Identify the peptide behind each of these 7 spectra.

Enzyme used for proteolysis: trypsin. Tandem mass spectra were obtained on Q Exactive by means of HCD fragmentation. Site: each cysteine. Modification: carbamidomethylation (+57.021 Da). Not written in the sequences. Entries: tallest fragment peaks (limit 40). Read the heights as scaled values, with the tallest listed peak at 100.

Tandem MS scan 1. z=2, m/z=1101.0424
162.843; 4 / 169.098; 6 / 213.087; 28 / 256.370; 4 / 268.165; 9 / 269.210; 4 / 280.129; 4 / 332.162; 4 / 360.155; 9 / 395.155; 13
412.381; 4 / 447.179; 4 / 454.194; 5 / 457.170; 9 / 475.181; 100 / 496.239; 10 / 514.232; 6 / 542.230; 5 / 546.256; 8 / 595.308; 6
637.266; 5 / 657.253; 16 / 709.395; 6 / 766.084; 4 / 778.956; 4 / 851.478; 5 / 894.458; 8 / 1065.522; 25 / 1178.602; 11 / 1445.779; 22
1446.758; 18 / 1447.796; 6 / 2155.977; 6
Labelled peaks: 268.165 -> internal-VPA, 280.129 -> b3, 360.155 -> internal-PDF, 395.155 -> b4, 475.181 -> internal-PDFD, 496.239 -> y4, 514.232 -> a5, 542.230 -> b5, 595.308 -> y5, 657.253 -> b6, 894.458 -> y8, 1065.522 -> y10, 1178.602 -> y11, 1445.779 -> y14
Top hit: (pyro)-QAPDFDVPAVLGNGEIVDSFK (confidence 99%)

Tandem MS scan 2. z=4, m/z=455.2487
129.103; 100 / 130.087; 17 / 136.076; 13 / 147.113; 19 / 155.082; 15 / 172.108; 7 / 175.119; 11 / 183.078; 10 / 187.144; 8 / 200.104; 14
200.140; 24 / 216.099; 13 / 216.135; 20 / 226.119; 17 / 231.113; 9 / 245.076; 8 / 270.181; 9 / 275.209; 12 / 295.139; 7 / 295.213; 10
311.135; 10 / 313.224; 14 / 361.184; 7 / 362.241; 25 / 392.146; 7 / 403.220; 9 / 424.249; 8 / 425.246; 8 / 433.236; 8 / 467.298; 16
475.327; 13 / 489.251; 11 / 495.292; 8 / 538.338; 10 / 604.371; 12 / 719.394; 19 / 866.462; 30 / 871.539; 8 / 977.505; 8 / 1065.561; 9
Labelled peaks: 129.103 -> y1-H2O, 130.087 -> y1-NH3, 147.113 -> y1, 155.082 -> internal-PG, 172.108 -> internal-QA-CO, 200.104 -> internal-QA, 200.140 -> b2, 216.099 -> internal-SQ, 216.135 -> internal-SK, 226.119 -> internal-PGA, 245.076 -> internal-DE, 275.209 -> y2, 295.213 -> b3-H2O, 313.224 -> b3, 362.241 -> y3, 392.146 -> internal-FDE, 467.298 -> b5, 475.327 -> y4, 489.251 -> y8-NH3++, 538.338 -> b6, 604.371 -> y5, 719.394 -> y6, 866.462 -> y7, 977.505 -> y8-NH3, 1065.561 -> y9
Top hit: AKIPGASQAQFDELSKK (confidence 99%)

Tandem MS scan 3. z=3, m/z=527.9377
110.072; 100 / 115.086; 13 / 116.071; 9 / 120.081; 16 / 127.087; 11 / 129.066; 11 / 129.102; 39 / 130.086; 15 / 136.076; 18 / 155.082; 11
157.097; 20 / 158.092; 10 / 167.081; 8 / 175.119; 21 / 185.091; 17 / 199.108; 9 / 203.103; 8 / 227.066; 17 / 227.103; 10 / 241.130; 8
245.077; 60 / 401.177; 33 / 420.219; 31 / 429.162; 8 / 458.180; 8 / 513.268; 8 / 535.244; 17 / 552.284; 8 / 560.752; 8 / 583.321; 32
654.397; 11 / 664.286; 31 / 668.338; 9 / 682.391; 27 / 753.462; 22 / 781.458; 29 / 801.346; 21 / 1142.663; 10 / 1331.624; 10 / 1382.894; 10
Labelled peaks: 110.072 -> H immonium, 158.092 -> y1-NH3, 175.119 -> y1, 199.108 -> internal-PE-CO, 227.066 -> internal-ED-H2O, 227.103 -> internal-PE, 241.130 -> b2-NH3, 245.077 -> internal-ED, 401.177 -> y7++, 420.219 -> y4, 535.244 -> y5, 583.321 -> b5, 654.397 -> a6, 664.286 -> y6, 682.391 -> b6, 753.462 -> a7, 781.458 -> b7, 801.346 -> y7
Top hit: TRVPEVVHEDGTSR (confidence 99%)

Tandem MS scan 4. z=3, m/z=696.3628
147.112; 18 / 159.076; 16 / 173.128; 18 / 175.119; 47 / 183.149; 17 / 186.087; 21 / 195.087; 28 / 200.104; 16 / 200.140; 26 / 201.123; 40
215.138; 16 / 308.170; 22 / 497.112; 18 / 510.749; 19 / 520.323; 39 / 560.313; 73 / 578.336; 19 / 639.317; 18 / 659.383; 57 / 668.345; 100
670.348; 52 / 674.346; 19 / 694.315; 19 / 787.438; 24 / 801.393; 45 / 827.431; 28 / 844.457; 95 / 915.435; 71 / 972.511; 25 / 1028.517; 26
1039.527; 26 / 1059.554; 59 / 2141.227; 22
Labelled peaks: 173.128 -> internal-LS-CO, 175.119 -> y1, 186.087 -> internal-QG, 201.123 -> internal-LS, 560.313 -> y5, 659.383 -> y6, 670.348 -> b6, 787.438 -> y7, 801.393 -> b7, 827.431 -> y8-NH3, 844.457 -> y8, 915.435 -> b8, 972.511 -> y9, 1028.517 -> b9, 1059.554 -> y10
Top hit: TSREPVMNLSQGQVGQSLR (confidence 99%)

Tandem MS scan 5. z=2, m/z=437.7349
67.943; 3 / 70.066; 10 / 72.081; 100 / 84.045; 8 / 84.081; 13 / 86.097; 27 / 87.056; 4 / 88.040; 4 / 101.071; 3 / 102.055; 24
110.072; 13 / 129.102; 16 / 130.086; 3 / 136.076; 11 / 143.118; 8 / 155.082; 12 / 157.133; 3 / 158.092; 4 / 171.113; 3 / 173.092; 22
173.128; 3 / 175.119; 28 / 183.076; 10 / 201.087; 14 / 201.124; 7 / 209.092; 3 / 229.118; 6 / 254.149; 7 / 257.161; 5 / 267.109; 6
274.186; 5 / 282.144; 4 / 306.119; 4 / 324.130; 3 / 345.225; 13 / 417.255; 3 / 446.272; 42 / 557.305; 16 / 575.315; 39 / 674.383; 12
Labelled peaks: 72.081 -> V immonium, 84.045 -> E-H2O immonium, 102.055 -> a1, 143.118 -> internal-AV-CO, 158.092 -> y1-NH3, 171.113 -> internal-AV, 173.092 -> a2, 175.119 -> y1, 183.076 -> b2-H2O, 201.087 -> b2, 201.124 -> internal-VE-CO, 229.118 -> internal-VE, 257.161 -> y2-NH3, 274.186 -> y2, 282.144 -> b3-H2O, 345.225 -> y3, 446.272 -> y4, 557.305 -> y5-H2O, 575.315 -> y5, 674.383 -> y6
Top hit: EAVETAVR (confidence 99%)

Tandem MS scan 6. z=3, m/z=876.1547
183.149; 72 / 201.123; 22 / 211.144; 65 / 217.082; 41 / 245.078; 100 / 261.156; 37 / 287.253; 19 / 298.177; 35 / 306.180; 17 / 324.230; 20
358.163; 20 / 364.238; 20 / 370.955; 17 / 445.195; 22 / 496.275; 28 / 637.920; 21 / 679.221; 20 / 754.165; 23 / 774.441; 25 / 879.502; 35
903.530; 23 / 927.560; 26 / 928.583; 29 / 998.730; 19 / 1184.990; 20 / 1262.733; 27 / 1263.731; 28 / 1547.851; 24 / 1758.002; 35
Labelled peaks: 183.149 -> internal-PI-CO, 201.123 -> internal-IS, 211.144 -> internal-PI, 217.082 -> a2, 245.078 -> b2, 261.156 -> y2, 298.177 -> internal-ISP, 324.230 -> internal-PII, 358.163 -> b3, 445.195 -> b4, 496.275 -> internal-PIGLD, 774.441 -> y14++, 879.502 -> y16++, 927.560 -> y8, 1262.733 -> y11, 1263.731 -> y11 iso1, 1547.851 -> y14, 1758.002 -> y16
Top hit: DEISPIITPIGLDPTHPFPLLVNK (confidence 90%)

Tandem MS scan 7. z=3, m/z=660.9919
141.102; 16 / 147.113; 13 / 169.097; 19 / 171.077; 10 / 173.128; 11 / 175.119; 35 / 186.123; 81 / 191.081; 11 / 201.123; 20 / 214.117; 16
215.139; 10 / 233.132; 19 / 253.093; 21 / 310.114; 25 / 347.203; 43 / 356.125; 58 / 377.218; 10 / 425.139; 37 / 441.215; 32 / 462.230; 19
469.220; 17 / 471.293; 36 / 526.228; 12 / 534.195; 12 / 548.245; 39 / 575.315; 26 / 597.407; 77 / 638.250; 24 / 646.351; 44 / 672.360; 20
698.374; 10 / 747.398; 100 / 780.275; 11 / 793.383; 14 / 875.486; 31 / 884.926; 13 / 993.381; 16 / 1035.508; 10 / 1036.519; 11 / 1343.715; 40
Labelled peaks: 175.119 -> y1, 186.123 -> a2, 214.117 -> b2, 253.093 -> internal-HD, 310.114 -> internal-DGH, 347.203 -> y3, 425.139 -> internal-DGHD, 462.230 -> y4, 575.315 -> y5, 638.250 -> b6, 646.351 -> y6, 672.360 -> y12++, 698.374 -> internal-PEEIKT, 747.398 -> y7, 875.486 -> y8, 993.381 -> b9, 1343.715 -> y12
Top hit: NVDGHDPEEIKTAIDTAR (confidence 99%)